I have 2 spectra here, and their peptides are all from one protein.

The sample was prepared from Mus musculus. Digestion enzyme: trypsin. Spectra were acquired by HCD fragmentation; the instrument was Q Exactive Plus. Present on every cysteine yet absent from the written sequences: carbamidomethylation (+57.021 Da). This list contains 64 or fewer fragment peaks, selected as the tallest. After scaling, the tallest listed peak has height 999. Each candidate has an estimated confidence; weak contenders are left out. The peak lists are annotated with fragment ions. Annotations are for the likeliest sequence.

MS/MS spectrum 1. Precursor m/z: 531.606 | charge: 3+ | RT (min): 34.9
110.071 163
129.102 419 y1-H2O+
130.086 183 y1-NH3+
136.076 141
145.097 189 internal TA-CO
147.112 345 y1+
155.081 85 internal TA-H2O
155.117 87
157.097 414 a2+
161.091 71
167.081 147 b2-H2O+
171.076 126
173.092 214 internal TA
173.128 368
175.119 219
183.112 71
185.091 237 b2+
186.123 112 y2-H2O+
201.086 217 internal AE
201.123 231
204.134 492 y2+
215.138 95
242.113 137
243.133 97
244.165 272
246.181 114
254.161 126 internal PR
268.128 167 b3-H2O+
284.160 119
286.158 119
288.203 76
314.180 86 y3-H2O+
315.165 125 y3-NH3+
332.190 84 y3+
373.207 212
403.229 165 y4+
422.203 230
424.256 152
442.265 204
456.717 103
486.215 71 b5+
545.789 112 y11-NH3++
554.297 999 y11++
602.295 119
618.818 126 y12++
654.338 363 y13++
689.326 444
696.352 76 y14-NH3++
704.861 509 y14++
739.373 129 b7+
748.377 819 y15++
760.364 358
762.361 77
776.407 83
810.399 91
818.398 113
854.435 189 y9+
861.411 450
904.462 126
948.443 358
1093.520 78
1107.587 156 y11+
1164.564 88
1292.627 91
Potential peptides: {"PSTAEPRPPAGEAQGK": "99%"}

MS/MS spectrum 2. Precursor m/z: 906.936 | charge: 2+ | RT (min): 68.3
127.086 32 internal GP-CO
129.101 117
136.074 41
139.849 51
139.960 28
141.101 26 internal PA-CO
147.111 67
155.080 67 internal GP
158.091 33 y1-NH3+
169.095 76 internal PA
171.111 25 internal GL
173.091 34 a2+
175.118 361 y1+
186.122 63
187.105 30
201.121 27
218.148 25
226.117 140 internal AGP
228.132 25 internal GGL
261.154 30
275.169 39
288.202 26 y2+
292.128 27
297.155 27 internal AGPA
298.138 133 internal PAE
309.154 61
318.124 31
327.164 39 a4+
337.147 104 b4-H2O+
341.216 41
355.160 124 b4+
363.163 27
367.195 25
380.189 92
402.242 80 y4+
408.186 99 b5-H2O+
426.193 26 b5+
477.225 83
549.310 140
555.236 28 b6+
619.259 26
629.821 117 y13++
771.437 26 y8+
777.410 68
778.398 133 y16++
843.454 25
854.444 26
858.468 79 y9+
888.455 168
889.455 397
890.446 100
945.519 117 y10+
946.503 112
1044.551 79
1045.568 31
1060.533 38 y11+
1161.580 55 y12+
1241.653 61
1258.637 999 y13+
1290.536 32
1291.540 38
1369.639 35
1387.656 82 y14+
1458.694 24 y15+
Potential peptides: {"EAGPAEPTDSSGALQGGLR": "99%"}

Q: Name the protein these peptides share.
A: Protein bassoon (Bsn, O88737).